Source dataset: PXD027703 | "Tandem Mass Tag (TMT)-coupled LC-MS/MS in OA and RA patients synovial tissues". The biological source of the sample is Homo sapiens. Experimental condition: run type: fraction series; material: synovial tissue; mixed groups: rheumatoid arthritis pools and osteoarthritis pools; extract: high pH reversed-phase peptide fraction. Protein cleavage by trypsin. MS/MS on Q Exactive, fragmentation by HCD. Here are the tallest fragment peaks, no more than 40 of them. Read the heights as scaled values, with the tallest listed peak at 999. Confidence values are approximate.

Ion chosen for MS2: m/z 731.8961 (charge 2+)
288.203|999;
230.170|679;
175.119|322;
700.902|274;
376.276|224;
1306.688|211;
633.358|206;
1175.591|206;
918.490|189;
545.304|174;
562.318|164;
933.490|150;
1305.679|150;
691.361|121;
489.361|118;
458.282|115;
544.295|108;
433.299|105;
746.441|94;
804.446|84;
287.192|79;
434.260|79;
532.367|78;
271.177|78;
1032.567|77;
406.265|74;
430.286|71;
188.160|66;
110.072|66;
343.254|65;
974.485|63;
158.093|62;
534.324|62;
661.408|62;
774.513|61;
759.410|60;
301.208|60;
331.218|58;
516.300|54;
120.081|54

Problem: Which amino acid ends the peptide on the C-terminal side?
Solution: Arginine (R).

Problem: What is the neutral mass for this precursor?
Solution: Multiplying (m/z − 1.00728) by 2 gives a neutral mass of 1461.778 Da.

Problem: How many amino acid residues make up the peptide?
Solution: It contains 12 residues.

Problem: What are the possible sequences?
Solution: [+229.1629]-GFQALGDAADIR
Est. probability: 0.99
Runners-up: n/a

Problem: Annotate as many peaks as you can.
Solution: imm. F 120.08, y1-NH3 158.09, y1 175.12, tag ion 230.17, y2-NH3 271.18, b1 287.19, y2 288.20, a2 406.27, b2 434.26, a3 534.32, y5 545.30, b3 562.32, b4 633.36, b5 746.44, b7 918.49, b10 1175.59